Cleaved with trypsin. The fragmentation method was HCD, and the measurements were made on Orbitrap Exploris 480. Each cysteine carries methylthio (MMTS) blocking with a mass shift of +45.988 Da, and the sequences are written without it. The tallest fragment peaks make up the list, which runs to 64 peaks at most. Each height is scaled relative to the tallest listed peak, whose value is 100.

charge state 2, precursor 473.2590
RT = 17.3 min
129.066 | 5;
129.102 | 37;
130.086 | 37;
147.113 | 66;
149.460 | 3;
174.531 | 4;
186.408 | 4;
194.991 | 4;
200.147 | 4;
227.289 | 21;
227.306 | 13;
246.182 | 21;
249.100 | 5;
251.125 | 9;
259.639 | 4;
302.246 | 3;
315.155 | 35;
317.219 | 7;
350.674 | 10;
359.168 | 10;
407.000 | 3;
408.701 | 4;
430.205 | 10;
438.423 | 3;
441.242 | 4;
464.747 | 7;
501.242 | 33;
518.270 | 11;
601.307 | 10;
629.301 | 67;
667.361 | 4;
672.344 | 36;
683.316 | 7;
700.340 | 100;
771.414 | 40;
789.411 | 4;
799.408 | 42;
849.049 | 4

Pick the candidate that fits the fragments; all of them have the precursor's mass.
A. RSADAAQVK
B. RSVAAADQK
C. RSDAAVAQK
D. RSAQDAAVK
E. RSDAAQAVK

It is E, RSDAAQAVK. Matches (b and y ions) = 9 for A, 3 for B, 7 for C, 9 for D and 13 for E.

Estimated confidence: very high, 99%
Fragment annotation:
129.102: y1-H2O
130.086: y1-NH3
147.113: y1
246.182: y2
251.125: b5²⁺
315.155: b6²⁺
317.219: y3
350.674: b7²⁺
359.168: b3
430.205: b4
464.747: p-NH3²⁺
501.242: b5
601.307: a6
629.301: b6
672.344: a7
683.316: b7-NH3
700.340: b7
771.414: a8
789.411: y8
799.408: b8